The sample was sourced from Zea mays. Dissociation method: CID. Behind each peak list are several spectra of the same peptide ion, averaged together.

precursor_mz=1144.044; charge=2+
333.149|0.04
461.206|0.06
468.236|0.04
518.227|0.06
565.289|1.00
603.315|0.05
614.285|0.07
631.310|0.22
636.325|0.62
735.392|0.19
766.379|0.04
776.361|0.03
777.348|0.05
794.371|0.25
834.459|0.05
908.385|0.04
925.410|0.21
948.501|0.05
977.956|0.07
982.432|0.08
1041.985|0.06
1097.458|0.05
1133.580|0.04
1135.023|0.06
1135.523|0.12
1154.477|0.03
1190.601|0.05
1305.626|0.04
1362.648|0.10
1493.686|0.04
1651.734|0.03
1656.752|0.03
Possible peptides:
  GFQQGLYMGN(+0.98)GGGANVVAPGYTK (99%)
Monoisotopic mass: 2286.0739 Da; Matched intensity: 100%; Cleavages seen: 16 of 22; Residues the ladder does not order: G1-F2, G12-A14, G20-K23
Annotation: 468.24: y4, 565.29: y5, 636.33: y6, 735.39: y7, 834.46: y8, 948.50: y9, 1133.58: y12, 1190.60: y13, 1305.63: y14, 1362.65: y15, 1493.69: y16, 1656.75: y17, 977.96: y20++, 1041.99: y21++, 333.15: b3, 461.21: b4, 518.23: b5, 631.31: b6, 794.37: b7, 925.41: b8, 982.43: b9, 1097.46: b10, 1154.48: b11, 1651.73: b17, 614.29: b6-NH3, 776.36: b7-H2O, 777.35: b7-NH3, 908.39: b8-NH3, 603.32: a6, 766.38: a7, 1135.02: precursor-H2O++, 1135.52: precursor-NH3++